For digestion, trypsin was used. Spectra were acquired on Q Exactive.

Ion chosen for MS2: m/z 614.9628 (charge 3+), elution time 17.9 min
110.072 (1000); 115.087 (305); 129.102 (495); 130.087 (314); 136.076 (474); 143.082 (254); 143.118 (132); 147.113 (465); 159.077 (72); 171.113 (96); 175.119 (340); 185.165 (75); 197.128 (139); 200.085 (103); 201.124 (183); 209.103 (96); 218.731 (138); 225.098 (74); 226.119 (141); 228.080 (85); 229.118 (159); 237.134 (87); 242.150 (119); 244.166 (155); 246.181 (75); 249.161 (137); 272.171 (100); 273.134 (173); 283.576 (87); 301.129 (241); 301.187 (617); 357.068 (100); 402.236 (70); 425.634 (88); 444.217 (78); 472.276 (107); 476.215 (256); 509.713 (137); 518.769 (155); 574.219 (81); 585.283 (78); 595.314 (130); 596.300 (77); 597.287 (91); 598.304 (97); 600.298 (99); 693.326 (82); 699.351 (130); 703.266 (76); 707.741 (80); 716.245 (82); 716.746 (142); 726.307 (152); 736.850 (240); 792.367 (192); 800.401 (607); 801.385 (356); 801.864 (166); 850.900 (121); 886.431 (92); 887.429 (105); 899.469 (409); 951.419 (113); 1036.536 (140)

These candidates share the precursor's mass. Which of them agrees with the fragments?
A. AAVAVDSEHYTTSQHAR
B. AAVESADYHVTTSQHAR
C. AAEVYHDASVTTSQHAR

(B)

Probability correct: 0.99
Peak annotations: 110.072: immonium H, 800.401: y7, 136.076: immonium Y, 899.469: y8, 175.119: y1, 115.087: a2, 143.082: b2, 301.129: int(YH), 736.850: y13++, 792.367: y14-H2O++, 201.124: int(VT), 273.134: int(YH-CO), 229.118: int(VE), 518.769: y9++, 1036.536: y9, 143.118: int(AV-CO), 699.351: y6, 850.900: y15++, 242.150: b3, 600.298: y10++, 598.304: y5, 209.103: int(HA), 171.113: int(AV), 886.431: y16++, 237.134: int(HV), 693.326: y12++, 159.077: int(SA)